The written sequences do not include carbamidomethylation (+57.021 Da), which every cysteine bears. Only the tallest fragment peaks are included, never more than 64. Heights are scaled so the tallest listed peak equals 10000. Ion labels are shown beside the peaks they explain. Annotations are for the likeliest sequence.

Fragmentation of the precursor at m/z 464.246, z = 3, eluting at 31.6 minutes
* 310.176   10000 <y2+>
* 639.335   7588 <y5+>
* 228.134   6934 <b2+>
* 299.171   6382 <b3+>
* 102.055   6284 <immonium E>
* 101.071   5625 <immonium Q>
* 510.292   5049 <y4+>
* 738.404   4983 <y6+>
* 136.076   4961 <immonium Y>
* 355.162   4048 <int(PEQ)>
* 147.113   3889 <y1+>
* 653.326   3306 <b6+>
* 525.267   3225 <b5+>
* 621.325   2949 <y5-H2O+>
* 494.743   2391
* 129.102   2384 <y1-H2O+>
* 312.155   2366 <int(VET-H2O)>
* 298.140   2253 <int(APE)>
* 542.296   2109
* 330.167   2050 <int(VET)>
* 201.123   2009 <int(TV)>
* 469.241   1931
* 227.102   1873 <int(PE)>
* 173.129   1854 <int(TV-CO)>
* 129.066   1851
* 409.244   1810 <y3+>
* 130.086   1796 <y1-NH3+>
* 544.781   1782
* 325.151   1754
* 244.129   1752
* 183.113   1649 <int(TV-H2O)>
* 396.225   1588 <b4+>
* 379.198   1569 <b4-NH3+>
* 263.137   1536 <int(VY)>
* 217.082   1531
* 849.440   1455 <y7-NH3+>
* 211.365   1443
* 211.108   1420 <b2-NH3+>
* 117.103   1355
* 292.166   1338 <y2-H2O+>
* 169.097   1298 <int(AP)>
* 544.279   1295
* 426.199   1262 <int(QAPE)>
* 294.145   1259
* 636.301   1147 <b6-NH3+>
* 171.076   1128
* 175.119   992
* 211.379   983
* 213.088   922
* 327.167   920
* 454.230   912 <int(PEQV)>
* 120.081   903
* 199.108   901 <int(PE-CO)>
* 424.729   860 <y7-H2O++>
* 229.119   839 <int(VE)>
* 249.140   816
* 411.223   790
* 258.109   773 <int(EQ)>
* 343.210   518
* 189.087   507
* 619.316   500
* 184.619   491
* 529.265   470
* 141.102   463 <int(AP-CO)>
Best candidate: VQAPEQVETVYK [near certain]
Mods: none
Matched intensity: 79%
Cleavages seen: 10 of 11
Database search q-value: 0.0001
Neutral mass: 1389.716 Da

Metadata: Sample from Synechocystis sp. PCC 6803 substr. GT-I. Sample details: strain: PCC 6803 substrain GT-I; material: cells; medium: BG-11; setting: turbidostat photobioreactor, artificial day-night light regime, 7% CO2. Proteins were digested with trypsin. Recorded with HCD fragmentation (instrument: Q Exactive HF).